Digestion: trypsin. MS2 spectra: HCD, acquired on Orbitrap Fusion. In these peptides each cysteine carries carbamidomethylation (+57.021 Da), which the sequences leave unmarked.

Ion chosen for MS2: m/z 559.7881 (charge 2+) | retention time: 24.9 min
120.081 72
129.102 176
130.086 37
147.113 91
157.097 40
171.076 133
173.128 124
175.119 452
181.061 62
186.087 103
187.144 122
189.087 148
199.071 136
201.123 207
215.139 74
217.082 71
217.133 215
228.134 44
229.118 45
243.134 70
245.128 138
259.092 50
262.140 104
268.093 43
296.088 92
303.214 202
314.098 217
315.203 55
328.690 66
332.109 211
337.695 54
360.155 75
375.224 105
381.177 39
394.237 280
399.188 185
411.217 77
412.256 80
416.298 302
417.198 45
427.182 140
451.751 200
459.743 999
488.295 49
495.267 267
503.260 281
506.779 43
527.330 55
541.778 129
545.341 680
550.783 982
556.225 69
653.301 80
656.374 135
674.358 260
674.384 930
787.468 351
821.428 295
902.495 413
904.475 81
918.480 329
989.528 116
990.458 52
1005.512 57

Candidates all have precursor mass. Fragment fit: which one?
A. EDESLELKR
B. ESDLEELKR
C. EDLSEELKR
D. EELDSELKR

Choice B, ESDLEELKR. The b and y ions that match come to 6 for A, 14 for B, 8 for C and 7 for D.

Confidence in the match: 0.99
Fragment ions: 175.119 is y1; 303.214 is y2; 416.298 is y3; 545.341 is y4; 674.384 is y5; 337.695 is y5(2+); 787.468 is y6; 394.237 is y6(2+); 902.495 is y7; 451.751 is y7(2+); 989.528 is y8; 495.267 is y8(2+); 217.082 is b2; 332.109 is b3; 527.330 is y4-H2O; 656.374 is y5-H2O; 328.690 is y5-H2O(2+); 199.071 is b2-H2O; 314.098 is b3-H2O; 427.182 is b4-H2O; 556.225 is b5-H2O; 189.087 is a2; 550.783 is prec-H2O(2+); 201.123 is internal DL-CO; 215.139 is internal LE-CO; 229.118 is internal DL; 243.134 is internal LE; 259.092 is internal EE